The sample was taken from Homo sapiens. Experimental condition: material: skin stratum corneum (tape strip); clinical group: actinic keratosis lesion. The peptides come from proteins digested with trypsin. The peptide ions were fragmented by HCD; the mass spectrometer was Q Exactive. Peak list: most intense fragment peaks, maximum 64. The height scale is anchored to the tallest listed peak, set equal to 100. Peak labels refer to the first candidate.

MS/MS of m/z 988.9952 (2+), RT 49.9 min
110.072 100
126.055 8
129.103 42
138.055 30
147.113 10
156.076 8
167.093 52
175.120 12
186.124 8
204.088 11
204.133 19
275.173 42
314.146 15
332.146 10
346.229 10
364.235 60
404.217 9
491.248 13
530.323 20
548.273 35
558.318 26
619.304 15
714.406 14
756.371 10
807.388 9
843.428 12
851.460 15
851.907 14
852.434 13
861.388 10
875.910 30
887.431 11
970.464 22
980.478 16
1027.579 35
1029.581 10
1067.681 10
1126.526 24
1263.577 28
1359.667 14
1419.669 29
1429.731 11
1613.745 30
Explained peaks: 147.113 y(1) +K; 204.133 y(2) +G; 275.173 y(3) +A; 404.217 y(4) +E; 491.248 y(5) +S; 548.273 y(6) +G; 619.304 y(7) +A; 1126.526 y(12); 1263.577 y(13) +H; 1419.669 y(15) +GV; 1613.745 y(16) +H[+57.0215]; 807.388 y(16) 2+; 875.910 y(17) 2+ +H; 364.235 b(3) +LIH; 558.318 b(4) +H[+57.0215]; 714.406 b(6) +GV; 851.460 b(7) +H; 1429.731 b(13); 851.907 b(16) 2+ +GSE; 887.431 b(17) 2+ +A; 129.103 y(1)-H2O; 186.124 y(2)-H2O; 346.229 b(3)-H2O; 530.323 a(4); 980.478 parent-NH3 2+; 314.146 internal ANQ; 332.146 internal HH[+57.0215]; 110.072 immonium H
Top hit: LIHH[+57.0215]GVHHGANQAGSEAGK (75%); or anything else (25%)
Precursor neutral mass: 1975.976 Da